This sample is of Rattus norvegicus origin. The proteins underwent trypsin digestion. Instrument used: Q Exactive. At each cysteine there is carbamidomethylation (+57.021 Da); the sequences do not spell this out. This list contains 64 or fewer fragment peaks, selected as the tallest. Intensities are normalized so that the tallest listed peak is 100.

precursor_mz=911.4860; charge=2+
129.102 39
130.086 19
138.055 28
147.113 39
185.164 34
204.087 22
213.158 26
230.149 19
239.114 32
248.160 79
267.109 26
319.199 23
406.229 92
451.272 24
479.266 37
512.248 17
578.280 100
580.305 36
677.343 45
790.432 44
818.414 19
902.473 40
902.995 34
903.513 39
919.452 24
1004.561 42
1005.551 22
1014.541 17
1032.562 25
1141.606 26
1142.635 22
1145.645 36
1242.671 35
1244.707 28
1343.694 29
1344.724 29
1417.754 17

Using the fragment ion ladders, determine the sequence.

The precursor, m/z 911.4860 with charge state 2+, has neutral mass 1820.957 Da.

The y ions, taken from the C-terminus, build up from water plus a proton (19.018):
y1 147.113: +128.095 = K
y2 248.160: +101.047 = T
y3 319.199: +71.039 = A
y4 406.229: +87.030 = S
y6 578.280: +172.051 = tentatively D + G, order unknown
y7 677.343: +99.063 = V
y8 790.432: +113.089 = L/I
y9 903.513: +113.081 = L/I
y10 1004.561: +101.048 = T
y11 1141.606: +137.045 = H
y12 1242.671: +101.065 = T
From the end of the y ladder to the whole peptide (MH+): 579.29 = an unread stretch

Stepping through the b ions from the N-terminus, beginning from a proton (1.007):
b2 213.158: +212.151 = tentatively L/I + V, order unknown
b4 479.266: +266.108 = tentatively E + H, order unknown
b5 580.305: +101.039 = T
b7 818.414: +238.109 = tentatively H + T, order unknown
b8 919.452: +101.038 = T
b? 1244.707: +325.255 = an unread stretch

Sequence with mass gaps: [gap 212.151][gap 266.108]TTHTLLV[gap 172.051]SATK. L stands for leucine or isoleucine, which have the same mass.

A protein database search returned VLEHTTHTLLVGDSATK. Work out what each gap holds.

VL weighs 212.152, for the gap of 212.151.
EH weighs 266.102, for the gap of 266.108.
GD weighs 172.048, for the gap of 172.051.
Total: 1820.963 Da calculated, 1820.957 Da from the precursor.

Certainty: confident
Matched peaks: 147.11 = y1 | 248.16 = y2 | 319.20 = y3 | 406.23 = y4 | 578.28 = y6 | 677.34 = y7 | 790.43 = y8 | 903.51 = y9 | 1004.56 = y10 | 1141.61 = y11 | 1242.67 = y12 | 1343.69 = y13 | 213.16 = b2 | 479.27 = b4 | 580.31 = b5 | 818.41 = b7 | 919.45 = b8 | 1032.56 = b9 | 1145.65 = b10 | 1244.71 = b11 | 129.10 = y1-H2O | 130.09 = y1-NH3 | 230.15 = y2-H2O | 1014.54 = b9-H2O | 185.16 = a2 | 902.47 = prec-H2O^2 | 239.11 = int HT | 267.11 = int EH